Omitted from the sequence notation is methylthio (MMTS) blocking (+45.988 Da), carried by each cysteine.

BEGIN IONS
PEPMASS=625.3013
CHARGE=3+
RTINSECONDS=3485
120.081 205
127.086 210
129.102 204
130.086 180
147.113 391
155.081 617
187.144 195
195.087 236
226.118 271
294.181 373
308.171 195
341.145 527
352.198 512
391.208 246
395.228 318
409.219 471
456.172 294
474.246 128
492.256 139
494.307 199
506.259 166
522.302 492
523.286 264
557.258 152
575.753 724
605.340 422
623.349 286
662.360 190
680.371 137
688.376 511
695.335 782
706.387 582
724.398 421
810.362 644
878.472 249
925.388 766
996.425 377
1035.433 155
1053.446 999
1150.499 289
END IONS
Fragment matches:
1053.446 y10
695.335 y6
925.388 y8
575.753 y11^2+
810.362 y7
155.081 PG internal
706.387 b7-H2O
341.145 PGAD internal
352.198 b3
522.302 b5
409.219 b4
605.340 b6-H2O
724.398 b7
147.113 y1
996.425 y9
294.181 y2
395.228 y3
456.172 PGADD internal
1150.499 y11
623.349 b6
226.118 PGA internal
523.286 y4
878.472 b9
391.208 b4-H2O
195.087 HG internal
127.086 PG-CO internal
120.081 imm F
129.102 y1-H2O
494.307 a5
187.144 a2
308.171 LHG internal
130.086 y1-NH3
506.259 y4-NH3
1035.433 y10-H2O
Assignment: TLHGLTTPGADDGDQTFK, 99%
Modifications: none; Elemental formula: C80H124N22O30; Error: -1.8 ppm; Share of listed intensity explained: 91%; Measured neutral mass: 1872.882 Da

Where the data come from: Taxon: Marchantia polymorpha. Protease: trypsin. Recorded with HCD fragmentation (instrument: Orbitrap Exploris 480).